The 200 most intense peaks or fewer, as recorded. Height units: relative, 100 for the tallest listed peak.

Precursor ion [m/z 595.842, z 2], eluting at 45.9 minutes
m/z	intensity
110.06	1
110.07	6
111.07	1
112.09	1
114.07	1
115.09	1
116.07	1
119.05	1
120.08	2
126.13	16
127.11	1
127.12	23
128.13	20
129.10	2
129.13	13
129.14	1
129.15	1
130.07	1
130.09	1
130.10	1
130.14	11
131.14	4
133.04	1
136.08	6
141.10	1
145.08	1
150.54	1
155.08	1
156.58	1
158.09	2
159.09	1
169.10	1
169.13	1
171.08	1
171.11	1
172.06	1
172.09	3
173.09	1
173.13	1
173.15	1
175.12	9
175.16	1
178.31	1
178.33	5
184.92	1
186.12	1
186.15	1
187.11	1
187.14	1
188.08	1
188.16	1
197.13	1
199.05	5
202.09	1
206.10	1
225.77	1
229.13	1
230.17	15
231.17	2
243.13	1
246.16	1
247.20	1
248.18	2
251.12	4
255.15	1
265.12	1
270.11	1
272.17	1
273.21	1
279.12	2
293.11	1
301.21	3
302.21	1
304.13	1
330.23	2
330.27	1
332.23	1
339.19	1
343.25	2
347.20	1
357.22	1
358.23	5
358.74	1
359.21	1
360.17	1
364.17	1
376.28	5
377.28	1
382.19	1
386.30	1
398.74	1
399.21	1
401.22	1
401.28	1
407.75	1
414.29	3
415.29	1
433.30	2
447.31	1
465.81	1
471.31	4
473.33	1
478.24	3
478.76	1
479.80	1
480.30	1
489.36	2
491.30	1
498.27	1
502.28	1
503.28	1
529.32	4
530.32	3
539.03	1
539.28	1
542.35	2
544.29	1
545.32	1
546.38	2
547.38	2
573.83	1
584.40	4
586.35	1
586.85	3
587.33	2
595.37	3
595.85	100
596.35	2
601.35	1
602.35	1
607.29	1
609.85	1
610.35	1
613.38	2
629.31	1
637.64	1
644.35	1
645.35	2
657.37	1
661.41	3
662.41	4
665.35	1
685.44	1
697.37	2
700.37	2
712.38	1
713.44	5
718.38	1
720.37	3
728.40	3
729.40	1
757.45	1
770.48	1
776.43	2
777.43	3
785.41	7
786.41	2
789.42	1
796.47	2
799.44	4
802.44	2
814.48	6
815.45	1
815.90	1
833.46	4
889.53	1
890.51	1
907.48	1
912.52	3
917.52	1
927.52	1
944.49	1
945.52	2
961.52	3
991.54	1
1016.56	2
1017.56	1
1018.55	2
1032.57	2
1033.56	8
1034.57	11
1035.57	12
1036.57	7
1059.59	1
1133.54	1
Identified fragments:
175.12 → y1 +R
246.16 → y2 +A
478.24 → y4 +TM
607.29 → y5 +E
720.37 → y6 +L
833.46 → y7 +L
358.23 → b1 +[TMT6plex]-Q
471.31 → b2 +L
584.40 → b3 +L
713.44 → b4 +E
814.48 → b5 +T
945.52 → b6 +M
1016.56 → b7 +A
158.09 → y1-NH3
229.13 → y2-NH3
360.17 → y3-NH3
796.47 → b5-H2O
927.52 → b6-H2O
330.23 → a1
685.44 → a4
587.33 → prec-NH3 2+
304.13 → int TMA
112.09 → immonium R-NH3
230.17 → intact tag
126.13 → reporter ion
127.12 → reporter ion
128.13 → reporter ion
129.13 → reporter ion
129.14 → reporter ion
130.14 → reporter ion
131.14 → reporter ion
231.17 → intact tag 13C
1017.56 → b7 13C
What it could be:
  [TMT6plex]-QLLETMAR	99%
Mods: a TMT 6/10/11-plex tag on the N-terminus
Molecular formula: C48[13C]4H92N13[15N]O15S
Matched intensity: 33%
Bond coverage: 7 of 7
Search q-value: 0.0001
Measured neutral mass: 1189.669 Da
Residues the ladder does not order: none

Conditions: The biological material was derived from Homo sapiens. Sample conditions: material: cultured cells. Peptides were produced with trypsin as the protease. Instrument and fragmentation method: Orbitrap Fusion Lumos, HCD.